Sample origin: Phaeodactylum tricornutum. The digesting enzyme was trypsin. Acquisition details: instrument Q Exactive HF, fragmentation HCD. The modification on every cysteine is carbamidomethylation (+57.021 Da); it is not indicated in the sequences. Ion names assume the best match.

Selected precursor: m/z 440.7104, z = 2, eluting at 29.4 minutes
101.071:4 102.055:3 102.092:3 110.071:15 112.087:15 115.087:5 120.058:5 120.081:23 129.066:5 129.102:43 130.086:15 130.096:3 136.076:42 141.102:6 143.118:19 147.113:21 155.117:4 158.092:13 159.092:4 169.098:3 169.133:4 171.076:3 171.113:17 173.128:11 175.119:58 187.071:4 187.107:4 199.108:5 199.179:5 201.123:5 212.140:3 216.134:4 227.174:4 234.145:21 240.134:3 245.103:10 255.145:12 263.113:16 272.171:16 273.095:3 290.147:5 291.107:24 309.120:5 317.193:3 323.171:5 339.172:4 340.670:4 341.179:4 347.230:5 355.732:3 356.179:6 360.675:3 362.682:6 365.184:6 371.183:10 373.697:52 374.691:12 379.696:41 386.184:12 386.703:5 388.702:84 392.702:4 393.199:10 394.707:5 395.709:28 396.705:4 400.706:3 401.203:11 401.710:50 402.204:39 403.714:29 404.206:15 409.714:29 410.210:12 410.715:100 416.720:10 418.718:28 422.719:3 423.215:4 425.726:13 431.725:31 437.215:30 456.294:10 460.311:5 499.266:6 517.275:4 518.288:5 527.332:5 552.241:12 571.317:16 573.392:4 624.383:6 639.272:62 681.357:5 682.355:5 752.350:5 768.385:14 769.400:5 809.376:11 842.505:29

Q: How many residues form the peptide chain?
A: It contains 8 residues.

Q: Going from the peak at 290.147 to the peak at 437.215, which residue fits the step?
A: The step is 147.068; phenylalanine (F) has residue mass 147.068 and matches it.

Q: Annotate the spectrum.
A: y1+ +R (175.119); y2+ +D (290.147); y3+ +F (437.215); y4+ +D (552.241); y5+ +S (639.272); y6+ +L (752.350); y7+ +G (809.376); b2+ +AG (129.066); y1-NH3+ (158.092); a2+ (101.071); imm(R-NH3) (112.087); imm(F) (120.081)

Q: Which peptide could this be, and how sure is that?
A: AGLSDFDR 99%

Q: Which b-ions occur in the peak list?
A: b2.

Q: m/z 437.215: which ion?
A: m/z 437.215 is due to y3+, that is, the last 3 residues (FDR), charge 1+.